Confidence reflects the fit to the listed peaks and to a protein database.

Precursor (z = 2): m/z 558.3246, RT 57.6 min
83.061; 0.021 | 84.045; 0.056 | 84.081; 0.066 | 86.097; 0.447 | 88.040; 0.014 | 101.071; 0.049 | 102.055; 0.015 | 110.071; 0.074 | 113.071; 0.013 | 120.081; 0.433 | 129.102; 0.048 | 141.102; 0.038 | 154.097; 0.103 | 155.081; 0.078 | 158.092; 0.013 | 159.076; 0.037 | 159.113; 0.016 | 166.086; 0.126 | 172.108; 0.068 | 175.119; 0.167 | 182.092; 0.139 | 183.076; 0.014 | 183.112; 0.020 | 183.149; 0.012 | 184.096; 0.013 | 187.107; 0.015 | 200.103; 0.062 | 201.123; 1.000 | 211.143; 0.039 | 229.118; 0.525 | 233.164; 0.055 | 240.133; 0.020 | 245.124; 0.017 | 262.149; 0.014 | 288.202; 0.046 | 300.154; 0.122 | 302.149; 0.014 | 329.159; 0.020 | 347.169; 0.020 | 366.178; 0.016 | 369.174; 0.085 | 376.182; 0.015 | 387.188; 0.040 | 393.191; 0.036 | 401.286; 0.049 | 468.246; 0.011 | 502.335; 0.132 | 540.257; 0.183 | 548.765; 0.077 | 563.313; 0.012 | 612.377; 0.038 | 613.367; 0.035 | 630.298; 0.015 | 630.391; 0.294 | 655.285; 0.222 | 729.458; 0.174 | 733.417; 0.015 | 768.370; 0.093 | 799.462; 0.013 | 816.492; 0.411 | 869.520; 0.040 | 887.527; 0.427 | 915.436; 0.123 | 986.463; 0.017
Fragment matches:
175.119	y(1) +R
288.202	y(2) +L
401.286	y(3) +L
502.335	y(4) +T
630.391	y(5) +Q
729.458	y(6) +V
816.492	y(7) +S
887.527	y(8) +A
229.118	b(2) +DL
300.154	b(3) +A
387.188	b(4) +S
158.092	y(1)-NH3
612.377	y(5)-H2O
613.367	y(5)-NH3
799.462	y(7)-NH3
869.520	y(8)-H2O
369.174	b(4)-H2O
468.246	b(5)-H2O
88.040	a(1)
201.123	a(2)
159.076	AS internal
159.113	SV-CO internal
187.107	SV internal
84.045	Imm-Q-NH3
86.097	Imm-L/I
101.071	Imm-Q
Sequences that fit:
1. DLASVQTLLR - 99%
Formula: C48H86N14O16
Mass error: +0.0 ppm
Explained intensity: 64%
Bond coverage: 8 of 9
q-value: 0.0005
Measured neutral mass: 1114.635 Da
Order not fixed by the main ion series: D1-L2

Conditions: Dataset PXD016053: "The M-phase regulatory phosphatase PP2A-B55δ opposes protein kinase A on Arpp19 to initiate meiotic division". The sample material stems from Xenopus laevis. Cleavage enzyme: trypsin. The instrument was Q Exactive Plus.